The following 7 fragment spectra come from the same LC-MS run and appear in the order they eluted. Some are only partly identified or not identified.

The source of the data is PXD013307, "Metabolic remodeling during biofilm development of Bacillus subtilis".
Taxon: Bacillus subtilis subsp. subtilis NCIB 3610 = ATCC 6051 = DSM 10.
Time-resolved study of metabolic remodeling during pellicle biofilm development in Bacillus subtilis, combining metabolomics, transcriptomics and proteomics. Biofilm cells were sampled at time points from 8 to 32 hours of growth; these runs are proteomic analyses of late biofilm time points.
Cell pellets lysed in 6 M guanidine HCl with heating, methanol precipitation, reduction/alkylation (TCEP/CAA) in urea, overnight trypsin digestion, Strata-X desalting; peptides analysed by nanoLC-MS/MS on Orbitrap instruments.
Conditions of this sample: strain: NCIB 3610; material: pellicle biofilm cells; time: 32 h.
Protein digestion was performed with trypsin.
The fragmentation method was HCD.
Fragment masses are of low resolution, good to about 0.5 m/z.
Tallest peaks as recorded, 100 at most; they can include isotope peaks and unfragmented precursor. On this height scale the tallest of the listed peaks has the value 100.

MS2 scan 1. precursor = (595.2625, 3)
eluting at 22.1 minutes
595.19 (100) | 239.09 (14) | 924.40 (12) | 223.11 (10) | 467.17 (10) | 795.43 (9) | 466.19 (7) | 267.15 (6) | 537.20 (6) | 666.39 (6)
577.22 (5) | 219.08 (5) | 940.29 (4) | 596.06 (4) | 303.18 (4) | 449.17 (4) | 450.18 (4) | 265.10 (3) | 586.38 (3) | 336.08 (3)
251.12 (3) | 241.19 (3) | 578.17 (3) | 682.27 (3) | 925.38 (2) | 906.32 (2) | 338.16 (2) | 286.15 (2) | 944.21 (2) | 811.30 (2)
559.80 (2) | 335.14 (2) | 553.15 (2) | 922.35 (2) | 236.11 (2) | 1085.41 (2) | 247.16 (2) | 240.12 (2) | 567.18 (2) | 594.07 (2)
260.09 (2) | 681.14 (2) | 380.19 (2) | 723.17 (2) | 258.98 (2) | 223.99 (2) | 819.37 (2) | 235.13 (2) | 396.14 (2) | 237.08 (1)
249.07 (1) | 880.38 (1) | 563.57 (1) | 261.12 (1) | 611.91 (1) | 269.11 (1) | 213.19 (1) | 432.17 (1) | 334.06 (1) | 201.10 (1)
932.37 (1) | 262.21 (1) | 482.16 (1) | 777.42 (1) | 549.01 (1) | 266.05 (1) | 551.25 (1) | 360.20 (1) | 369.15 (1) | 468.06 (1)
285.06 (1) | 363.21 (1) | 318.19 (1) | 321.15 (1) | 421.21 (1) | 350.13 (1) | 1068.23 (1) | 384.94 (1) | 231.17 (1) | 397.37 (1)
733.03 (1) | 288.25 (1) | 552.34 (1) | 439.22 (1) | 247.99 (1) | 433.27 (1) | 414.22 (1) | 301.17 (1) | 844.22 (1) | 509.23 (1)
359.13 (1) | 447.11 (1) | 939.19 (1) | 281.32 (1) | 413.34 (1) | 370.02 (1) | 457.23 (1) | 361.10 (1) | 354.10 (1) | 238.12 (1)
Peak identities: [(213.19, "b2-H2O"), (231.17, "b2"), (321.15, "y2-NH3"), (338.16, "y2"), (350.13, "b6++"), (449.17, "y3-NH3"), (466.19, "y3"), (467.17, "b8++"), (611.91, "y9++"), (723.17, "y5"), (777.42, "y12++"), (922.35, "y7"), (1085.41, "y8")]
Best candidate: ETAEMHYAQEQQYR [0.99]
Calculated monoisotopic mass: 1782.7631 Da; Precursor error: +1.4 ppm

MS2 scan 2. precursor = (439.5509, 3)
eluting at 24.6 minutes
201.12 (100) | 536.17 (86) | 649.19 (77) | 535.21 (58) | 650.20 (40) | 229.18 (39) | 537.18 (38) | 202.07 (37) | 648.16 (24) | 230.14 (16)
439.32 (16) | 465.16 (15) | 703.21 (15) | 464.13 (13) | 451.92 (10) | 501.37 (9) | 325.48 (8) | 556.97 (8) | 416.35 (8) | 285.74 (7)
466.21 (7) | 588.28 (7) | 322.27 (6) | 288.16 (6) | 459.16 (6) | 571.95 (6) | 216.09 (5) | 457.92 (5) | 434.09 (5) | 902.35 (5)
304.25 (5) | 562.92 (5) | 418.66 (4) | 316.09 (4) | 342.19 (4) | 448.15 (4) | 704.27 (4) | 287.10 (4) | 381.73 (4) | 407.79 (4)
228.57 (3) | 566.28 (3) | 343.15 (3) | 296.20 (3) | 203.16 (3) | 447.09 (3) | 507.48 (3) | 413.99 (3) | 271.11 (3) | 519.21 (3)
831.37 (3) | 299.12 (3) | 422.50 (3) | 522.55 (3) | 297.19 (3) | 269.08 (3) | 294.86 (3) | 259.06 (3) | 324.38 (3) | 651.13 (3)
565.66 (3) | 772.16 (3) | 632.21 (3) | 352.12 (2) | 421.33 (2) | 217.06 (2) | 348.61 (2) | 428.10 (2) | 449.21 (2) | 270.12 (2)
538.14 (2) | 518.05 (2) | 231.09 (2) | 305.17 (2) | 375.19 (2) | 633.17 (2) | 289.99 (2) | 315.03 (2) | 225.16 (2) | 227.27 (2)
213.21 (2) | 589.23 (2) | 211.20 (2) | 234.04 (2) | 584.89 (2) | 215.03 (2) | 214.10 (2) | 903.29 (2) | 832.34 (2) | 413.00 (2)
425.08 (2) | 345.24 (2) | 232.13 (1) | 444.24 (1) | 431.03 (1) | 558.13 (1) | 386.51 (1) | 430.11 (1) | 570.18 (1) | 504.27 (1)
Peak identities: [(316.09, "b2"), (322.27, "y2"), (451.92, "y7++"), (459.16, "y3"), (501.37, "y8++"), (556.97, "y9-H2O++"), (588.28, "y4"), (589.23, "y4 M+1"), (703.21, "y5"), (704.27, "y5 M+1"), (831.37, "y6"), (832.34, "y6 M+1"), (902.35, "y7"), (903.29, "y7 M+1")]
Best candidate: WEVAKDEHFR [0.90]
Calculated monoisotopic mass: 1315.6309 Da; Precursor error: -0.0 ppm

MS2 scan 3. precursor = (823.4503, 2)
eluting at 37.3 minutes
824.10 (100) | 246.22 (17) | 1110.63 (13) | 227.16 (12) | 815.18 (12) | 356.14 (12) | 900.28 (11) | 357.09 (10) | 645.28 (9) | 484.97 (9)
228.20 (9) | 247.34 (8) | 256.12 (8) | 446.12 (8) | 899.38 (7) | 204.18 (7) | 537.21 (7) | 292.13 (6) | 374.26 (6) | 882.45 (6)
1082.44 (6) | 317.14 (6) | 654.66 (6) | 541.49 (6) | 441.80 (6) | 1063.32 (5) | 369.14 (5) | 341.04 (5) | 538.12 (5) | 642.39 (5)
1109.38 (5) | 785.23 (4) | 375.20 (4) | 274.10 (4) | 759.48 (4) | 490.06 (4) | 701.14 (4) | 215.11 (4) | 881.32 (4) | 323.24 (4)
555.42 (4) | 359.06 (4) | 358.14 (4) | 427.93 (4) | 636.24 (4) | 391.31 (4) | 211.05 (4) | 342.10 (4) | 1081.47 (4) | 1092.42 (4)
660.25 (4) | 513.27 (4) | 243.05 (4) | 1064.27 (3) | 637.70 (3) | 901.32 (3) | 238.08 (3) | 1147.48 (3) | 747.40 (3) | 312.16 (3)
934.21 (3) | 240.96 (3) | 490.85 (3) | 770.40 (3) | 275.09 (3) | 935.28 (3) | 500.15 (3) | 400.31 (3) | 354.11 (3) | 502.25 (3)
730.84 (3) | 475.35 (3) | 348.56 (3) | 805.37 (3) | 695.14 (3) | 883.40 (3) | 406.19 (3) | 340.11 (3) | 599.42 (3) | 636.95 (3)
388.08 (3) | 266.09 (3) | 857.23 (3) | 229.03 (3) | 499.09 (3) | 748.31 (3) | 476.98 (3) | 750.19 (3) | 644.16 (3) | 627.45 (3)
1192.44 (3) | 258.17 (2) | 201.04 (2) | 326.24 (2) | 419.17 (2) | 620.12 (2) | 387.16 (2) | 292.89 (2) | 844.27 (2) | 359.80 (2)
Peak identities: [(246.22, "y2"), (256.12, "b3-H2O"), (274.10, "b3"), (356.14, "y3-H2O"), (369.14, "b4-H2O"), (374.26, "y3"), (387.16, "b4"), (500.15, "b5"), (537.21, "y4"), (747.40, "y6"), (785.23, "b7"), (881.32, "b8-H2O"), (899.38, "b8"), (1109.38, "b10")]
Best candidate: EGSIIERNPLYQVK [0.99]
Calculated monoisotopic mass: 1644.8835 Da; Precursor error: +1.5 ppm

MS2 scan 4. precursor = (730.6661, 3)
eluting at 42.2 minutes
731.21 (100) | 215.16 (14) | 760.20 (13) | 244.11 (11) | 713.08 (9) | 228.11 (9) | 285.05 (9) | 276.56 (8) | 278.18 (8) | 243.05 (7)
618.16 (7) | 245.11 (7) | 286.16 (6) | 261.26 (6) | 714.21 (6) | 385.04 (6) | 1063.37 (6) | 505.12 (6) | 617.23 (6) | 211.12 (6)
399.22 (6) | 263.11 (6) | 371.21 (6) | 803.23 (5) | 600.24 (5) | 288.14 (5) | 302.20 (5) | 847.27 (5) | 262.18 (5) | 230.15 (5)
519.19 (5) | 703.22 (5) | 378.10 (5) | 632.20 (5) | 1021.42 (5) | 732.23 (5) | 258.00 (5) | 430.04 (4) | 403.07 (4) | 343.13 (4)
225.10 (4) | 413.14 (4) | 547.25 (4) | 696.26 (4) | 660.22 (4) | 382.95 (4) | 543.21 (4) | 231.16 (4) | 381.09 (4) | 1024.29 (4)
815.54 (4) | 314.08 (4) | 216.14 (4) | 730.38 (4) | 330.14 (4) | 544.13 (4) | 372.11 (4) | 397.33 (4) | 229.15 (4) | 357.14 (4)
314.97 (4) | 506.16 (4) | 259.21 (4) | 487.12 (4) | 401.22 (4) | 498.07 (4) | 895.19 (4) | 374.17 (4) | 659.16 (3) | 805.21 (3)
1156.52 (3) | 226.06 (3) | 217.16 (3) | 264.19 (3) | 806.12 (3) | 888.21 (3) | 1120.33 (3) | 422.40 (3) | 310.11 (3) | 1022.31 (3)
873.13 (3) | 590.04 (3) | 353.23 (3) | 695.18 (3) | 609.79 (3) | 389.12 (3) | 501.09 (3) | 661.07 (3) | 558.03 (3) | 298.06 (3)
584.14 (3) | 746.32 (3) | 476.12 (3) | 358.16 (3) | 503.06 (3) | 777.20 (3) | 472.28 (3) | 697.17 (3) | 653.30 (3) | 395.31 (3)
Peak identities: [(215.16, "a2"), (243.05, "b2"), (278.18, "y2"), (401.22, "a3"), (746.32, "y6"), (760.20, "y14++"), (803.23, "y7"), (1021.42, "y9"), (1120.33, "y10")]
Best candidate: LEWDQPTAEVAFGHSEDMK [0.99]
Calculated monoisotopic mass: 2188.9735 Da; Precursor error: +1.3 ppm

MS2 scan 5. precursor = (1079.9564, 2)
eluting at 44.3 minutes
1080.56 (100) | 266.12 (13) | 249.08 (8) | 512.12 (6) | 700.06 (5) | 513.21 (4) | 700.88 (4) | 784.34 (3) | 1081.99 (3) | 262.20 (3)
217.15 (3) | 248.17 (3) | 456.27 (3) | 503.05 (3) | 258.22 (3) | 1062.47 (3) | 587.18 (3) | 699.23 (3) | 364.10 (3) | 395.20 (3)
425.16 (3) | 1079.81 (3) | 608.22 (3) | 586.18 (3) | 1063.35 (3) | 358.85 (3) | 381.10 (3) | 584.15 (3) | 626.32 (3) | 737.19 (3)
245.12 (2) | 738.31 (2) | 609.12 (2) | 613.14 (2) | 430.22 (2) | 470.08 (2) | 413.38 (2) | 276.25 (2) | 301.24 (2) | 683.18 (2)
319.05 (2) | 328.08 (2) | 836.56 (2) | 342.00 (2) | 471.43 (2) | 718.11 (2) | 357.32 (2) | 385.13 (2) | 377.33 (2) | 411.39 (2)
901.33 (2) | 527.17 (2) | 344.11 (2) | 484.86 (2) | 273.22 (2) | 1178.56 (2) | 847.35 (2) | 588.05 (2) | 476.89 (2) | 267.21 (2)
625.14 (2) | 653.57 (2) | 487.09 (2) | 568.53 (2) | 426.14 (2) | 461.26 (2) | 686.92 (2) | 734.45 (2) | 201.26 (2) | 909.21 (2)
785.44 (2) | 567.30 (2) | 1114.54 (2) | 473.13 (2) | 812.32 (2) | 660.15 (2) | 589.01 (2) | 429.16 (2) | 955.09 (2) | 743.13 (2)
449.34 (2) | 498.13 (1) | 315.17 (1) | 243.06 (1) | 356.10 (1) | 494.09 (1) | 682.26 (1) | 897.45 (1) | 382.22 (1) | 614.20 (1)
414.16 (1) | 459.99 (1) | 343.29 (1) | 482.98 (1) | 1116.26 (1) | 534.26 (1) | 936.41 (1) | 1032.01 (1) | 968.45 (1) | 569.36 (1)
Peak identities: [(217.15, "b2"), (262.20, "y2"), (364.10, "b3"), (425.16, "y3"), (512.12, "y4"), (625.14, "y5"), (901.33, "y7")]
Best candidate: SEM[Oxidation]TDDSPSYEYLLSYDK [0.90]
Calculated monoisotopic mass: 2157.8936 Da; Precursor error: +2.1 ppm

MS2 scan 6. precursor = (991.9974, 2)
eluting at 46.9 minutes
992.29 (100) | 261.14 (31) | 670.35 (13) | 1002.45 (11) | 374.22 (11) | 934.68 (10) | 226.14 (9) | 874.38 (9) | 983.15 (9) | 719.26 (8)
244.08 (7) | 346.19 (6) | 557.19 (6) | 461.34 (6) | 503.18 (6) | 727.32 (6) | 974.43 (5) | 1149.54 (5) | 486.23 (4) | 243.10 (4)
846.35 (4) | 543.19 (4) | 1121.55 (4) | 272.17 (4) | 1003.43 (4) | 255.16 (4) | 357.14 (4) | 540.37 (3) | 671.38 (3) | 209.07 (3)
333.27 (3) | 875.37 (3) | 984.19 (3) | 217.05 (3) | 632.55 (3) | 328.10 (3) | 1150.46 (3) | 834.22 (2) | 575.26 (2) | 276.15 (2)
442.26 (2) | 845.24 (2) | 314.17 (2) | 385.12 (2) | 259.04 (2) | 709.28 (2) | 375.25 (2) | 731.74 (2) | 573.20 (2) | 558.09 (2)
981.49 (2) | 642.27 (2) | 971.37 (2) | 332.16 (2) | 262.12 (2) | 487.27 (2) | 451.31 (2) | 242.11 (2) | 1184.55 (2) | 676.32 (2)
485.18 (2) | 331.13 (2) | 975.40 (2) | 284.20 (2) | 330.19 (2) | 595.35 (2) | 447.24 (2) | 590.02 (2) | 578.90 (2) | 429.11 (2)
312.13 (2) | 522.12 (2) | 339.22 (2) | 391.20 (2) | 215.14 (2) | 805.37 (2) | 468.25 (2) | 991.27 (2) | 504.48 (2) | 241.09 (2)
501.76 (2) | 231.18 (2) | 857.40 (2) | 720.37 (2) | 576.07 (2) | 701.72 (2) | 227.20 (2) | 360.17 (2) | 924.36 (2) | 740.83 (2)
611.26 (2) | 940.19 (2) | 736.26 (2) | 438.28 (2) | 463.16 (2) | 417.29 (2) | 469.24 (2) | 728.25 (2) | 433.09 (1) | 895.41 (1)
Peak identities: [(243.10, "y2-H2O"), (255.16, "b2-NH3"), (261.14, "y2"), (272.17, "b2"), (374.22, "y3"), (375.25, "y3 M+1"), (385.12, "b3"), (468.25, "b4-H2O"), (485.18, "y4-H2O"), (486.23, "b4"), (503.18, "y4"), (557.19, "b5"), (558.09, "b5 M+1"), (642.27, "a6"), (670.35, "b6"), (671.38, "b6 M+1"), (709.28, "b7-H2O"), (719.26, "y6"), (720.37, "y6 M+1"), (727.32, "b7"), (728.25, "b7 M+1"), (834.22, "y7"), (857.40, "b8-NH3"), (874.38, "b8"), (875.37, "b8 M+1"), (934.68, "y16++"), (974.43, "a9"), (983.15, "parent-H2O++"), (1002.45, "b9"), (1003.43, "b9 M+1"), (1121.55, "a10"), (1149.54, "b10"), (1150.46, "b10 M+1")]
Best candidate: DRLTALGFQFDSEEINK [0.99]
Calculated monoisotopic mass: 1981.9745 Da; Precursor error: +2.9 ppm

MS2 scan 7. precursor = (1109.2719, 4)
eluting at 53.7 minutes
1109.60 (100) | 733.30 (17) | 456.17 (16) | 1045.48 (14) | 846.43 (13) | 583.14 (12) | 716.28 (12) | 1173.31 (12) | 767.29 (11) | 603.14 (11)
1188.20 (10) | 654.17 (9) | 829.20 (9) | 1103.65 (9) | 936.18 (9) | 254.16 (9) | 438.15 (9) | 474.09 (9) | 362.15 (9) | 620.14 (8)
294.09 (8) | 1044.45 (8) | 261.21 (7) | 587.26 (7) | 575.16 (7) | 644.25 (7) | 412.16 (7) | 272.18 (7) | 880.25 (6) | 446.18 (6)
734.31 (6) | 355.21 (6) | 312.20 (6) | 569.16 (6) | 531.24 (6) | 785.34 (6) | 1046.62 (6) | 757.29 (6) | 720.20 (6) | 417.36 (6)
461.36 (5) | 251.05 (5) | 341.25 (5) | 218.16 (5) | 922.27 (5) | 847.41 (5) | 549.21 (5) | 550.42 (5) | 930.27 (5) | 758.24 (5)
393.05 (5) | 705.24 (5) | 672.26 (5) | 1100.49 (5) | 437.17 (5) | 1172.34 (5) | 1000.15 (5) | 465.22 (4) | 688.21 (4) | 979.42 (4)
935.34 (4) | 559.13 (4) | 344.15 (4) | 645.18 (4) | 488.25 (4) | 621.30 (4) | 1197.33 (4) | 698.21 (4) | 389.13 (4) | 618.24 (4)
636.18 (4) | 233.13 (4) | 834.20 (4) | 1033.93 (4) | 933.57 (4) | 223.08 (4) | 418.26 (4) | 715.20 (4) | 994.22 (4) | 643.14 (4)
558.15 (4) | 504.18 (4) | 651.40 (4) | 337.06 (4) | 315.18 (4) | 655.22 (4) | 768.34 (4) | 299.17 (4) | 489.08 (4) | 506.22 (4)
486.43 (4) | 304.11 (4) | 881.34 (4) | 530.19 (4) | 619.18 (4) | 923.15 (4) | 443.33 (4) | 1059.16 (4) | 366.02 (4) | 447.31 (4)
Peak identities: [(218.16, "y2"), (272.18, "b3"), (446.18, "y4"), (506.22, "b5"), (583.14, "y5"), (620.14, "b6"), (715.20, "b7-H2O"), (720.20, "y6"), (733.30, "b7"), (734.31, "b7 M+1"), (846.43, "b8"), (847.41, "b8 M+1"), (880.25, "y7"), (881.34, "y7 M+1"), (979.42, "y8"), (1172.34, "y19++")]
Best candidate: LASYANILPSSTTPTIPYTVNTM[Oxidation]DEHLDMMMVC[Carbamidomethyl]HHLDAK [0.40]; else LASYANILPSSTTPTIPYTVNTMDEHLDM[Oxidation]MMVC[Carbamidomethyl]HHLDAK [0.30]; else LASYANILPSSTTPTIPYTVNTMDEHLDMM[Oxidation]MVC[Carbamidomethyl]HHLDAK [0.10]; else LASYANILPSSTTPTIPYTVNTMDEHLDMMM[Oxidation]VC[Carbamidomethyl]HHLDAK [0.10]